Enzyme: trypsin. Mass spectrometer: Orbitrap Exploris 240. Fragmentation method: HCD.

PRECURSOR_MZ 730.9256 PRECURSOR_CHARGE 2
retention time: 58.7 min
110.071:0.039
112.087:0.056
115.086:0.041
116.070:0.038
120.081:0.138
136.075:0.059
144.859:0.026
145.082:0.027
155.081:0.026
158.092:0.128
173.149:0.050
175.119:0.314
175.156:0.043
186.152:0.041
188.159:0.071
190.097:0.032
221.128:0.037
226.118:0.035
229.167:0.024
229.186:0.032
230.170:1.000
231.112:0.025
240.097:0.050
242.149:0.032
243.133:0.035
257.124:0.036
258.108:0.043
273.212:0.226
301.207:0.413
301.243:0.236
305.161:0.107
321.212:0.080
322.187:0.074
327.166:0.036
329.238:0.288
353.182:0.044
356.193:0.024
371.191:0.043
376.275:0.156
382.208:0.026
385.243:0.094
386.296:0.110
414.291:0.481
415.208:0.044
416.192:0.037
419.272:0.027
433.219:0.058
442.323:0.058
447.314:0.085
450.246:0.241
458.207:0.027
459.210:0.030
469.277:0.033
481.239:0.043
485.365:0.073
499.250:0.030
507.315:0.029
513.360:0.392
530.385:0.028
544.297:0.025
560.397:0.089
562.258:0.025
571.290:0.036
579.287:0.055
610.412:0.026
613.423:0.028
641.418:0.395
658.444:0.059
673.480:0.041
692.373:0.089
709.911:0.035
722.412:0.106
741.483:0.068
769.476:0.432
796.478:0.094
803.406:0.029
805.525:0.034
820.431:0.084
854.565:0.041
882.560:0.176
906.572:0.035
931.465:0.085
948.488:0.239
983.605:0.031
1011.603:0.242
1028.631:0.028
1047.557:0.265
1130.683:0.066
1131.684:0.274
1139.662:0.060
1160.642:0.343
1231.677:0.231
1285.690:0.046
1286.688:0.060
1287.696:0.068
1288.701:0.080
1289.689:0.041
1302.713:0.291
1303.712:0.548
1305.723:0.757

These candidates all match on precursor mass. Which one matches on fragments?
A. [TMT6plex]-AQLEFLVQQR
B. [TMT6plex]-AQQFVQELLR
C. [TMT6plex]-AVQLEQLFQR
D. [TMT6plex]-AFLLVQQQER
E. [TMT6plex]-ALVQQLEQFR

Answer: E, [TMT6plex]-ALVQQLEQFR.

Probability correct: 0.99
Ions assigned: 112.087 imm(R-NH3), 120.081 imm(F), 158.092 y(1)-NH3, 175.119 y(1), 230.170 whole tag, 240.097 EQ-H2O internal, 242.149 QL internal, 243.133 LE internal, 257.124 QQ internal, 258.108 EQ internal, 273.212 a(1), 301.207 b(1), 305.161 y(2)-NH3, 322.187 y(2), 353.182 QLE-H2O internal, 356.193 VQQ internal, 371.191 QLE internal, 386.296 a(2), 414.291 b(2), 433.219 y(3)-NH3, 450.246 y(3), 469.277 LVQQ internal, 485.365 a(3), 499.250 QQLE internal, 513.360 b(3), 562.258 y(4)-NH3, 579.287 y(4), 613.423 a(4), 641.418 b(4), 692.373 y(5), 722.412 precursor-NH3++, 741.483 a(5), 769.476 b(5), 803.406 y(6)-NH3, 820.431 y(6), 854.565 a(6), 882.560 b(6), 931.465 y(7)-NH3, 948.488 y(7), 983.605 a(7), 1011.603 b(7), 1047.557 y(8), 1139.662 b(8), 1160.642 y(9)